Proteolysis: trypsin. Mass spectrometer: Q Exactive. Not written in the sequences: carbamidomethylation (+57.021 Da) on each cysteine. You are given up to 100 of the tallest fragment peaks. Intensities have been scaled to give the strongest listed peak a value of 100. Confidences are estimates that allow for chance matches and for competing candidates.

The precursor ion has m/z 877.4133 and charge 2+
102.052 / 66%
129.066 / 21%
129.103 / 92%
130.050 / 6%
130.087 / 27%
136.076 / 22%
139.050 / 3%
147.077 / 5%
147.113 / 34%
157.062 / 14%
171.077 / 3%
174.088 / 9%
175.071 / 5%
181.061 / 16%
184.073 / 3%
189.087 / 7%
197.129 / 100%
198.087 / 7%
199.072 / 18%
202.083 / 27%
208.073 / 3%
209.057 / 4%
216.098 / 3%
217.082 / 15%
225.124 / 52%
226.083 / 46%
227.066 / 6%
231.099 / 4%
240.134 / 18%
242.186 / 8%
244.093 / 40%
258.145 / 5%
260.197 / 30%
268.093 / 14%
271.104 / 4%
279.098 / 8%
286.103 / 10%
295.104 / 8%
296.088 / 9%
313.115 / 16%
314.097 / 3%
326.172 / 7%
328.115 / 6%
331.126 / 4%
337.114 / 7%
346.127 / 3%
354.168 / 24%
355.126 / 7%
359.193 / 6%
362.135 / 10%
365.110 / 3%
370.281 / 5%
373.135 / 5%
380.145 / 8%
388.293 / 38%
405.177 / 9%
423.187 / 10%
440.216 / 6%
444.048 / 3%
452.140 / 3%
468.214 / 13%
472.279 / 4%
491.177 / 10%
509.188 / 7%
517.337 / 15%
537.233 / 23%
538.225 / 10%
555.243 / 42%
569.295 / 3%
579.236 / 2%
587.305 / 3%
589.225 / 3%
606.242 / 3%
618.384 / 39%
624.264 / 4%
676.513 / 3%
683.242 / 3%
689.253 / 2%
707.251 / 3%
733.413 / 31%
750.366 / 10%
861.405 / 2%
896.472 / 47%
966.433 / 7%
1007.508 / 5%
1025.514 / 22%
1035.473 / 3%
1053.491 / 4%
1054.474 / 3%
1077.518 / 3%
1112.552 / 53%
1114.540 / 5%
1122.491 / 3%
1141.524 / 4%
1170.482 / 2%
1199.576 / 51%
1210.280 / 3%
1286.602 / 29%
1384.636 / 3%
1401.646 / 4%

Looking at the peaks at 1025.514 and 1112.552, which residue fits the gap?
With a residue mass of 87.032, serine (S) matches the gap of 87.038.

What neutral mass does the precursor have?
Applying (m/z − 1.00728) × 2 yields 1752.812 Da.

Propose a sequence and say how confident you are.
1. [Gln->pyro-Glu]-QIENSSSEYDTEKLK | 99%

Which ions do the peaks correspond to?
129.10 (y1-H2O) | 130.09 (y1-NH3) | 136.08 (Y immonium) | 147.08 (SS-CO internal) | 147.11 (y1) | 157.06 (SS-H2O internal) | 174.09 (NS-CO internal) | 175.07 (SS internal) | 184.07 (NS-H2O internal) | 189.09 (SE-CO internal) | 197.13 (a2) | 199.07 (SE-H2O internal) | 202.08 (NS internal) | 216.10 (EN-CO internal) | 217.08 (SE internal) | 225.12 (b2) | 226.08 (EN-H2O internal) | 231.10 (TE internal) | 240.13 (EK-H2O internal) | 242.19 (y2-H2O) | 244.09 (EN internal) | 258.15 (EK internal) | 260.20 (y2) | 279.10 (YD internal) | 313.12 (ENS-H2O internal) | 326.17 (a3) | 328.12 (DTE-H2O internal) | 331.13 (ENS internal) | 346.13 (DTE internal) | 354.17 (b3) | 359.19 (TEK internal) | 362.14 (SEY-H2O internal) | 370.28 (y3-H2O) | 380.15 (SEY internal) | 388.29 (y3) | 440.22 (a4) | 468.21 (b4) | 472.28 (TEKL internal) | 509.19 (EYDT internal) | 517.34 (y4) | 537.23 (b5-H2O) | 555.24 (b5) | 618.38 (y5) | 624.26 (b6-H2O) | 733.41 (y6) | 896.47 (y7) | 1007.51 (y8-H2O) | 1025.51 (y8) | 1112.55 (y9) | 1199.58 (y10) | 1286.60 (y11)

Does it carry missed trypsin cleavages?
The enzyme failed to cut after K13, giving a count of 1.

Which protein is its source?
Chaperonin GroEL (groEL, A0AA87TFM2, Treponema medium), residues 351 to 365.

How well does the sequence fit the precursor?
Against the calculated m/z of 877.4100, the error is +3.8 ppm.

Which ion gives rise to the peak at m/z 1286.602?
That's y11 at m/z 1286.602, in other words the last 11 residues (SSSEYDTEKLK), charge 1+.